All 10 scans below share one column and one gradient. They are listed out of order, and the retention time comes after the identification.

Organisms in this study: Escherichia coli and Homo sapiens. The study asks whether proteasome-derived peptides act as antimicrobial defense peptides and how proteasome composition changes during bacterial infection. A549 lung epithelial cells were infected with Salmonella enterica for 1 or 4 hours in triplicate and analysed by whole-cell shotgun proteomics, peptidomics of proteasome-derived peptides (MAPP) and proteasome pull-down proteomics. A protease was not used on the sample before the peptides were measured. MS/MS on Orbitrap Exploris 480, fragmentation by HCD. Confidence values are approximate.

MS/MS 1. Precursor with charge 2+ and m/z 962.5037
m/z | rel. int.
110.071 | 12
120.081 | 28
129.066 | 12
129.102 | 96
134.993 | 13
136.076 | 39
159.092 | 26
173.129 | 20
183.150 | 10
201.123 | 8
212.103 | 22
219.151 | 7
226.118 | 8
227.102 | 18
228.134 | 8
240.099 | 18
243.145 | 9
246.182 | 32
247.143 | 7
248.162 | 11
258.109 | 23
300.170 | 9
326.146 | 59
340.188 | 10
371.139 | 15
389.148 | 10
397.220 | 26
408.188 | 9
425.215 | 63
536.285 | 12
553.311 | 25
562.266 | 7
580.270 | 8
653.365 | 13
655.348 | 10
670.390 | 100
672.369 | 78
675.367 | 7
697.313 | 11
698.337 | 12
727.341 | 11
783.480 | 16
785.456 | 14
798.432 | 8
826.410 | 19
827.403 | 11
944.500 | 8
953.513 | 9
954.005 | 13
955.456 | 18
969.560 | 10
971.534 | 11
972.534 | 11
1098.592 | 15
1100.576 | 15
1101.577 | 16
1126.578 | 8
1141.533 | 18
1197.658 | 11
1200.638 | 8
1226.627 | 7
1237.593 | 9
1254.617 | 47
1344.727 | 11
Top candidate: KNSSYFVEWIPNNVKV
Assignment confidence: 0.99
Fragment matches: 120.081: imm F; 136.076: imm Y; 159.092: imm W; 226.118: b2-NH3+; 243.145: b2+; 246.182: y2+; 326.146: int. PNN; 425.215: int. PNNV; 553.311: int. PNNVK; 562.266: b5-H2O+; 580.270: b5+; 653.365: y6-NH3+; 670.390: y6+; 727.341: b6+; 783.480: y7+; 826.410: b7+; 955.456: b8+; 969.560: y8+; 1098.592: y9+; 1141.533: b9+; 1197.658: y10+; 1226.627: a10+; 1237.593: b10-NH3+; 1254.617: b10+; 1344.727: y11+
Recorded at 73.2 min

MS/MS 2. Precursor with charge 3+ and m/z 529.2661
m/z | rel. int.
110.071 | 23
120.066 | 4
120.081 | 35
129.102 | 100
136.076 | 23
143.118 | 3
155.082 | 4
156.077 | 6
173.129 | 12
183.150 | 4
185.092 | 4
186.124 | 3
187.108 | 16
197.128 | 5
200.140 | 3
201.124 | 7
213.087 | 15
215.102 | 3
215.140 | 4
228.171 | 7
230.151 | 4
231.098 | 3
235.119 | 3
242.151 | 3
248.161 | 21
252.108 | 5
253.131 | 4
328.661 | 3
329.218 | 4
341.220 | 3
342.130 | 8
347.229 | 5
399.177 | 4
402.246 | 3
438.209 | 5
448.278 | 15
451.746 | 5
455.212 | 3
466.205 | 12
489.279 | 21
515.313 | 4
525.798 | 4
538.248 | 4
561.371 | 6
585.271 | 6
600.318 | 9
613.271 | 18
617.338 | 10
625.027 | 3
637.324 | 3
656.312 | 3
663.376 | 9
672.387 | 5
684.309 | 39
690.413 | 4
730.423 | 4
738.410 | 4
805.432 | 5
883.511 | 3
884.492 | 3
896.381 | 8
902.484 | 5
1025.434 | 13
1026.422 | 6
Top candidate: DVNHFAPDELTVKT
Assignment confidence: 0.99
Fragment matches: 110.071: imm H; 120.066: y1+; 120.081: imm F; 173.129: int. TV-CO; 185.092: int. PD-CO; 187.108: a2+; 197.128: int. LT-H2O; 201.124: int. TV; 213.087: int. PD; 215.102: b2+; 215.140: int. LT; 228.171: int. VK; 230.151: y2-H2O+; 248.161: y2+; 252.108: int. NH; 329.218: y3-H2O+; 342.130: int. PDE; 347.229: y3+; 399.177: int. NHF; 438.209: a4+; 448.278: y4+; 451.746: y8++; 455.212: int. PDEL; 466.205: b4+; 613.271: b5+; 656.312: a6+; 672.387: y6-H2O+; 684.309: b6+; 805.432: y7+; 902.484: y8+; 1025.434: b9+
Recorded at 51.3 min

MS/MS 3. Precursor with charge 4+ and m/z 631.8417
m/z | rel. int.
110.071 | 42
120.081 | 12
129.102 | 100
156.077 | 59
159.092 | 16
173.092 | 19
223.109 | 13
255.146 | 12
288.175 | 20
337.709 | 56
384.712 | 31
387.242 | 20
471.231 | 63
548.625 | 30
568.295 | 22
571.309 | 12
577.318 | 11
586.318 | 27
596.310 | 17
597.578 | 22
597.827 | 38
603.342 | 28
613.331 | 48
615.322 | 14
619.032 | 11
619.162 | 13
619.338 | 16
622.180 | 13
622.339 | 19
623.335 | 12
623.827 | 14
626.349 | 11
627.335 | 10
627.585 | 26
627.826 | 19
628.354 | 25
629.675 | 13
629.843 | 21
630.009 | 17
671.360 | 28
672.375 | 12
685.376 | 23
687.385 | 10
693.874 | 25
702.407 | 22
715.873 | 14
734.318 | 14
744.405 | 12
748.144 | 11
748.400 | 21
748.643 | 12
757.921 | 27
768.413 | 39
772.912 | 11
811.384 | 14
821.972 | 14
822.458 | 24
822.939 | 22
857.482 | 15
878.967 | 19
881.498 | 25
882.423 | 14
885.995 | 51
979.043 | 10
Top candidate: RAGGEPWGAKKPRHDLPPYRVH
Assignment confidence: 0.99
Fragment matches: 110.071: imm H; 156.077: y1+; 159.092: imm W; 255.146: y2+; 384.712: y6++; 471.231: b5+; 548.625: b15+++; 586.318: b16+++; 627.335: precursor-H2O++++; 627.585: precursor-NH3++++; 671.360: y5+; 685.376: y17+++; 687.385: b13-H2O++; 693.874: y11++; 757.921: y12++; 768.413: y6+; 811.384: b8+; 821.972: y13++; 857.482: y14++; 878.967: b16++; 881.498: y7+; 882.423: b9+; 885.995: y15++; 979.043: y16++
Recorded at 27.6 min

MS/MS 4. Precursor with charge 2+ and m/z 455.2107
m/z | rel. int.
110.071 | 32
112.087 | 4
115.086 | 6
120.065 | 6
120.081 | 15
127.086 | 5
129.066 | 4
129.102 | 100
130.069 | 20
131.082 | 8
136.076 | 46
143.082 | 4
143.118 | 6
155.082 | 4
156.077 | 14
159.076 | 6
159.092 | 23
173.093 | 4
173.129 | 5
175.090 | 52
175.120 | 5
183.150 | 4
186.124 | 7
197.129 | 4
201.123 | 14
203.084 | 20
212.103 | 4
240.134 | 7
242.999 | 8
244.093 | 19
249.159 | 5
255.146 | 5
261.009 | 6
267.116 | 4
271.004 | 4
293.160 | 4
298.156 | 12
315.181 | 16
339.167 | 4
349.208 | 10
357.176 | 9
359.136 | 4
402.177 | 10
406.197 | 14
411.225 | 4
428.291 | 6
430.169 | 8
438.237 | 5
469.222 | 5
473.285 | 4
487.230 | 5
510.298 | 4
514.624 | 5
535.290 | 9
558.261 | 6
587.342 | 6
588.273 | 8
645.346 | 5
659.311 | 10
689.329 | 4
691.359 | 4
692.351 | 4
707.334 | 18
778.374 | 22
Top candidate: MAGDWKTT
Assignment confidence: 0.99
Fragment matches: 120.065: y1+; 159.092: imm W; 175.090: a2+; 203.084: b2+; 244.093: int. AGD; 349.208: y3+; 359.136: int. GDW; 430.169: int. AGDW; 487.230: int. GDWK; 535.290: y4+; 689.329: y6-H2O+; 707.334: y6+; 778.374: y7+
Recorded at 27.7 min

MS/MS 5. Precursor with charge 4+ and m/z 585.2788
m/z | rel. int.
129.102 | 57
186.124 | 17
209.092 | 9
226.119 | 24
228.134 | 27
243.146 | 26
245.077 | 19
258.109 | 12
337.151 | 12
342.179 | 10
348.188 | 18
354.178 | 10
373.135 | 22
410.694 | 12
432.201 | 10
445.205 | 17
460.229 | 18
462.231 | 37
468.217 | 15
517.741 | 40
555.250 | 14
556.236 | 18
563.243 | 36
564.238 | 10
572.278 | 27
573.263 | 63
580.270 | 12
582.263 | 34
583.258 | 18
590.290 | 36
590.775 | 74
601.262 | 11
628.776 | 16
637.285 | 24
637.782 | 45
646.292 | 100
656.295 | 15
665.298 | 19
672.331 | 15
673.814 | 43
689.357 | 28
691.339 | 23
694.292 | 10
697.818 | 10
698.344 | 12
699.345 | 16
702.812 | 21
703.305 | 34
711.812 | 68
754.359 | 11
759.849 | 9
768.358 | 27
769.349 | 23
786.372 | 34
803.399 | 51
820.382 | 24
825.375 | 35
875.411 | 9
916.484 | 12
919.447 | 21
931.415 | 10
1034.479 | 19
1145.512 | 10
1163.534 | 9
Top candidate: GRMSMKEVDEQMLNVQNKNS
Assignment confidence: 0.99
Fragment matches: 228.134: int. LN; 243.146: int. NK; 245.077: int. DE; 258.109: int. EQ; 342.179: int. NVQ; 348.188: y3+; 373.135: int. DEQ; 410.694: b7++; 432.201: b4+; 445.205: y4-NH3+; 460.229: b8++; 462.231: y4+; 517.741: b9++; 563.243: b5+; 572.278: y5-H2O+; 573.263: y5-NH3+; 582.263: b10++; 590.290: y5+; 637.285: b11-H2O++; 637.782: b11-NH3++; 646.292: b11++; 672.331: y6-NH3+; 689.357: y6+; 691.339: b6+; 702.812: b12-H2O++; 703.305: b12-NH3++; 711.812: b12++; 759.849: b13-NH3++; 768.358: b13++; 786.372: y7-NH3+; 803.399: y7+; 820.382: b7+; 825.375: b14++; 916.484: y8+; 919.447: b8+; 1034.479: b9+; 1145.512: b10-H2O+
Recorded at 43.5 min

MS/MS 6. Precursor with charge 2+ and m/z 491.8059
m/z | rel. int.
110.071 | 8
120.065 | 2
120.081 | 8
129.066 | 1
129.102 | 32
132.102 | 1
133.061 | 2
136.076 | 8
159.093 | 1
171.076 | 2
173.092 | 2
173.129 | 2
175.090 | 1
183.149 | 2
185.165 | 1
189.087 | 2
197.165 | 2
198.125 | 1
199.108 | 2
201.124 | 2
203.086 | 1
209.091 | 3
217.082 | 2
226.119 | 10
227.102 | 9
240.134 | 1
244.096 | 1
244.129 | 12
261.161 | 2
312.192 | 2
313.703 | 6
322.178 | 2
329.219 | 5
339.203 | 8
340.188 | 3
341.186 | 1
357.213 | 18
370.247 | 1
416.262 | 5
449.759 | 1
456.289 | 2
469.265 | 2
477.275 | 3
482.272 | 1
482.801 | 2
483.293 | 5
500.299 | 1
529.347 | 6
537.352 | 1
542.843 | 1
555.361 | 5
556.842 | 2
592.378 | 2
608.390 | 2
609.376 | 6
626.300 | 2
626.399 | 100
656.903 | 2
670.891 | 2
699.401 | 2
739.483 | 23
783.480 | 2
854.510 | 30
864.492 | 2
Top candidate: KDIPLGIRA
Assignment confidence: 0.99
Fragment matches: 226.119: b2-H2O+; 227.102: b2-NH3+; 244.129: b2+; 313.703: y6++; 329.219: a3+; 339.203: b3-H2O+; 340.188: b3-NH3+; 357.213: b3+; 370.247: y7++; 416.262: y4+; 482.801: precursor-H2O++; 483.293: precursor-NH3++; 529.347: y5+; 537.352: int. PLGIR; 609.376: y6-NH3+; 626.399: y6+; 739.483: y7+; 854.510: y8+
Recorded at 40.4 min

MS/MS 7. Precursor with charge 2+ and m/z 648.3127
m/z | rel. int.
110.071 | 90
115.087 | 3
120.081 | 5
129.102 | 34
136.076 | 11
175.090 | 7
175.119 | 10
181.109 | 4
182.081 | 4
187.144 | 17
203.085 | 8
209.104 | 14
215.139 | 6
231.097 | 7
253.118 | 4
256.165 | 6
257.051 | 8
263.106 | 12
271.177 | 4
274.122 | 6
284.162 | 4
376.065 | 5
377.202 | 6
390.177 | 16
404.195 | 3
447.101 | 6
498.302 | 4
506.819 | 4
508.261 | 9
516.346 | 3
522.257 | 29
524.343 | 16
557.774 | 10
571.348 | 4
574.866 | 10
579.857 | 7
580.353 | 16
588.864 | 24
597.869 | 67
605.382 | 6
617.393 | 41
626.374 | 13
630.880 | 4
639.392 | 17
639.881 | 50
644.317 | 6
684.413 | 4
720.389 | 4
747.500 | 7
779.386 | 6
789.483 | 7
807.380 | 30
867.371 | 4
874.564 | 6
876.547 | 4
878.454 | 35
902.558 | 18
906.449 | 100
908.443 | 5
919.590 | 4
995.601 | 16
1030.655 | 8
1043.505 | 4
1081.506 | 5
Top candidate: ADRVAMYVHAY
Assignment confidence: 0.98
Fragment matches: 110.071: imm H; 136.076: imm Y; 182.081: y1+; 253.118: y2+; 390.177: y3+; 404.195: b7++; 522.257: b9++; 557.774: b10++; 644.317: b6+; 779.386: a7+; 807.380: b7+; 878.454: a8+; 906.449: b8+; 1043.505: b9+
Recorded at 42.2 min

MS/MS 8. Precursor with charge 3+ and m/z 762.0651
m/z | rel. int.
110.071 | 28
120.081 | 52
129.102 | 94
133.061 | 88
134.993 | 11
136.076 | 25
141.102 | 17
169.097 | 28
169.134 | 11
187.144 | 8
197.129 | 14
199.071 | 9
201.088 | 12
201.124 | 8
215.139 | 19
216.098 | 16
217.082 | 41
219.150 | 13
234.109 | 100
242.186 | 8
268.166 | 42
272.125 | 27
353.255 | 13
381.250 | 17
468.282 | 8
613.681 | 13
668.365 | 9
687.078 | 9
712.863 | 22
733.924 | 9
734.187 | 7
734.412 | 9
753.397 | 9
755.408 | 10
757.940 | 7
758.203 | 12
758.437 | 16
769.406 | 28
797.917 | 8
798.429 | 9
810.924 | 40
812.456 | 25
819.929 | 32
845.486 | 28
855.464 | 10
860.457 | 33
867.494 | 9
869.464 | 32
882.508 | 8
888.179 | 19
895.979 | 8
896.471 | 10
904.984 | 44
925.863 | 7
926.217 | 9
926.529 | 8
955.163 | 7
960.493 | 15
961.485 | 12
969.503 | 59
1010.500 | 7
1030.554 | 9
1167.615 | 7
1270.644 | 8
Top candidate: APVISAEKAYHEQLTVAEITN
Assignment confidence: 0.99
Fragment matches: 110.071: imm H; 133.061: y1+; 136.076: imm Y; 141.102: a2+; 169.097: b2+; 169.134: int. PV-CO; 187.144: int. LT-CO; 197.129: int. PV; 201.088: int. AE; 201.124: int. IS; 215.139: int. LT; 216.098: y2-H2O+; 217.082: y2-NH3+; 234.109: y2+; 268.166: b3+; 353.255: a4+; 381.250: b4+; 468.282: b5+; 668.365: b7+; 712.863: b13++; 769.406: b14++; 810.924: b15-H2O++; 819.929: b15++; 867.494: b9+; 869.464: b16++; 895.979: b17-H2O++; 896.471: b17-NH3++; 904.984: b17++; 960.493: b18-H2O++; 969.503: b18++; 1030.554: b10+; 1167.615: b11+
Recorded at 56.3 min

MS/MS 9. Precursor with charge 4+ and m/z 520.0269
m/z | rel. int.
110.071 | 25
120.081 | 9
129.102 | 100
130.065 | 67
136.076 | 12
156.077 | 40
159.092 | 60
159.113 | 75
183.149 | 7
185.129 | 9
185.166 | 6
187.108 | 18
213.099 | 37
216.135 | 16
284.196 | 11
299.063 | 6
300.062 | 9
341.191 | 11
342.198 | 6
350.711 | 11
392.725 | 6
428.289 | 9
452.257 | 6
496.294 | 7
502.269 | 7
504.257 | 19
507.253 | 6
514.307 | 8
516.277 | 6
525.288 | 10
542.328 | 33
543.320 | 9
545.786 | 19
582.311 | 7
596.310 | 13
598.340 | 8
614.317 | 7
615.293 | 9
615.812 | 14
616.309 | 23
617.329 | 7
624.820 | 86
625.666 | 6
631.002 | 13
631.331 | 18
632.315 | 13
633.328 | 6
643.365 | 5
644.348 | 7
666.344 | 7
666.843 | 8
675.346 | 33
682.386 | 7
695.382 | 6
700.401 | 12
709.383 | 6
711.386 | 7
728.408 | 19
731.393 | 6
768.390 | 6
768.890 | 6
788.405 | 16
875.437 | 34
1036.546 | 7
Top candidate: SVKLNWTGTSKSGVQYKGH
Assignment confidence: 0.99
Fragment matches: 110.071: imm H; 136.076: imm Y; 156.077: y1+; 159.092: imm W; 159.113: a2+; 187.108: b2+; 213.099: y2+; 216.135: int. SK; 341.191: y3+; 428.289: b4+; 502.269: y9++; 504.257: y4+; 525.288: b15+++; 542.328: b5+; 545.786: y10++; 596.310: y11++; 615.293: y5-NH3+; 615.812: y12-H2O++; 616.309: y12-NH3++; 624.820: y12++; 631.002: y17+++; 631.331: y17+++ 13C; 632.315: y5+; 666.344: y13-H2O++; 666.843: y13-H2O++ 13C; 675.346: y13++; 711.386: b6-NH3+; 728.408: b6+; 768.390: y14++; 768.890: y14++ 13C; 788.405: y7+; 875.437: y8+
Recorded at 34.5 min

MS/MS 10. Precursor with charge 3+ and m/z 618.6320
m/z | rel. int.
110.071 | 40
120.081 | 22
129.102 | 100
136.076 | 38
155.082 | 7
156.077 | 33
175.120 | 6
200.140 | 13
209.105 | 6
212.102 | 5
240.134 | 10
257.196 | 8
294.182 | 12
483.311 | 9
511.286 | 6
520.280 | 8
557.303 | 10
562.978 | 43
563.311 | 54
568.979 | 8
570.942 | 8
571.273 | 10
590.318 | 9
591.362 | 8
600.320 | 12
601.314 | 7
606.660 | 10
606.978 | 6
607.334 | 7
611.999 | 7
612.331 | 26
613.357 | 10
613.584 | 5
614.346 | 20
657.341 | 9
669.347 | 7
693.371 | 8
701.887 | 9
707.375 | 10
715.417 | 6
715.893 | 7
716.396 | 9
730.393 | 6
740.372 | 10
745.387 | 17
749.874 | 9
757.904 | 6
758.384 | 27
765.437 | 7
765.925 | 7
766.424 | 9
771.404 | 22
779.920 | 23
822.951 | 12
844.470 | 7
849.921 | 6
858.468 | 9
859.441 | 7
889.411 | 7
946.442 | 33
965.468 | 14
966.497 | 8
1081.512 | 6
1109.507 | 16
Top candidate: ALRDNSTMGYMMAKKH
Assignment confidence: 0.99
Fragment matches: 110.071: imm H; 136.076: imm Y; 156.077: y1+; 483.311: y4+; 614.346: y5+; 657.341: b6+; 740.372: b7-H2O+; 745.387: y6+; 758.384: b7+; 849.921: b15++; 889.411: b8+; 946.442: b9+; 965.468: y8+; 1081.512: a10+; 1109.507: b10+
Recorded at 30.7 min